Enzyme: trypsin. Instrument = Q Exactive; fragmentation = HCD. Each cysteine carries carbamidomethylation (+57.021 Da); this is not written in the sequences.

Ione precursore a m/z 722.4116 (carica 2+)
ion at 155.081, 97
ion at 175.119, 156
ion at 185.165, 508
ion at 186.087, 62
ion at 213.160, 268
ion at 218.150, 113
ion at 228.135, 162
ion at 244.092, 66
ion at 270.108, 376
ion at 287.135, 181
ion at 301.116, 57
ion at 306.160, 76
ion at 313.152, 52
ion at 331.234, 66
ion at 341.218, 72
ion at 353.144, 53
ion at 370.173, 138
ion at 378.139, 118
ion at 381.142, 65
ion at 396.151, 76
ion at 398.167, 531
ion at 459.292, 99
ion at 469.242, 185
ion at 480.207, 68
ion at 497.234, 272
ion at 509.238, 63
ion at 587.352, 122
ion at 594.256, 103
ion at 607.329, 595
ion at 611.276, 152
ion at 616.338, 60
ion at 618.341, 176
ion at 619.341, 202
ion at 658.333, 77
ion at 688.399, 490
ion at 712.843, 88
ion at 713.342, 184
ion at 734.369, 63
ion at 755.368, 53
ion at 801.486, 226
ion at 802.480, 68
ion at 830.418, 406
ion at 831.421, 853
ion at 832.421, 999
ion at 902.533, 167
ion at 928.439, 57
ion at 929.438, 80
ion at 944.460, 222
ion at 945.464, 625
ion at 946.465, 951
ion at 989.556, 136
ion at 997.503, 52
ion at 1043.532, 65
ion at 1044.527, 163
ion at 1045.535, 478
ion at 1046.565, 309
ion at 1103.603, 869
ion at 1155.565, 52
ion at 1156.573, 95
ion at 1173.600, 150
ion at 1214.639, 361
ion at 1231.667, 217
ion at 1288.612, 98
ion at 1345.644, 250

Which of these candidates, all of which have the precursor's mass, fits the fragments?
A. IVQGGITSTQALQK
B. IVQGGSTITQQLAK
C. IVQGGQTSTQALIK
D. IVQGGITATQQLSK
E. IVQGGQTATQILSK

The answer is B, IVQGGSTITQQLAK. Ion types: b and y; matched: 10 for A, 13 for B, 7 for C, 7 for D and 7 for E.

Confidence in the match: 99%
Peak assignments: a2 = 185.165, b2 = 213.160, y2 = 218.150, y3 = 331.234, b3 = 341.218, y4 = 459.292, y5 = 587.352, y12-H2O^2 = 607.329, y12^2 = 616.338, y6 = 688.399, y7 = 801.486, y8 = 902.533, y9 = 989.556, y11 = 1103.603, y12-NH3 = 1214.639, y12 = 1231.667